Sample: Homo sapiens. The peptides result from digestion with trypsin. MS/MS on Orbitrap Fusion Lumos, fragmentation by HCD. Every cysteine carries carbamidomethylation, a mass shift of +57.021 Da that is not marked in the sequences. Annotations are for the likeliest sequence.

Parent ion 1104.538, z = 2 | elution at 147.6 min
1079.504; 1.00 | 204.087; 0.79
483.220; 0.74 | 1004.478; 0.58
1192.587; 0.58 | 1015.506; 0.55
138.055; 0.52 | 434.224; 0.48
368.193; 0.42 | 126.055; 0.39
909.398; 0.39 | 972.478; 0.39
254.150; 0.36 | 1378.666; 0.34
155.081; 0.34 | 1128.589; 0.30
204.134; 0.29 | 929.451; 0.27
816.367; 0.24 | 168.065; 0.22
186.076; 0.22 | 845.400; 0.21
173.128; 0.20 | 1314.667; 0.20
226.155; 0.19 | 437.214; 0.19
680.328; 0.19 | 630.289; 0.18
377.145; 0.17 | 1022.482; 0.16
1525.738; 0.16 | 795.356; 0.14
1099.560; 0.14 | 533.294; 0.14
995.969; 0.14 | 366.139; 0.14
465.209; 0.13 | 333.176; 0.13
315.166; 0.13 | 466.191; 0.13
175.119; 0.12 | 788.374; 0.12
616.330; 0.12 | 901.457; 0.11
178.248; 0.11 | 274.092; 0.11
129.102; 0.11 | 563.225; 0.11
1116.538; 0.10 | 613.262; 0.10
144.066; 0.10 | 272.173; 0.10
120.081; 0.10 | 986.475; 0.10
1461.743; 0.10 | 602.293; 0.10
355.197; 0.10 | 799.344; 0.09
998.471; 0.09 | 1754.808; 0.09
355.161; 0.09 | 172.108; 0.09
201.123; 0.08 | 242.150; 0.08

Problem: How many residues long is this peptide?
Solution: 20 amino acid residues.

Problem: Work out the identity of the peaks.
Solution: {"y2": 204.13, "y3": 333.18, "y4": 434.22, "y5": 533.29, "y6": 680.33, "y7": 795.36, "y8": 909.40, "y9": 1022.48, "y10": 1079.50, "y11": 1192.59, "y12": 1378.67, "y13": 1525.74, "y15": 1754.81, "y18^2+": 1004.48, "b2": 201.12, "b4": 355.20, "y1-H2O": 129.10, "y3-H2O": 315.17, "y6-CH4SO": 616.33, "y8-CH4SO": 845.40, "y10-CH4SO": 1015.51, "y11-CH4SO": 1128.59, "y12-CH4SO": 1314.67, "y13-CH4SO": 1461.74, "y18-CH4SO^2+": 972.48, "y18-NH3^2+": 995.97, "b9-H2O": 998.47, "a2": 173.13, "int PGV": 254.15, "int PGVN": 368.19, "int NDF": 377.15, "int PGVND": 483.22, "int NDFW": 563.23, "int PGVNDF": 630.29, "imm. F": 120.08}

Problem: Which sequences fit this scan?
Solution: SLPGVNDFWLGINDM[Oxidation]VTEGK (0.99)

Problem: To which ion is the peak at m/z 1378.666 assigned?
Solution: m/z 1378.666 corresponds to y12, i.e. the last 12 residues (WLGINDMVTEGK), charge 1+.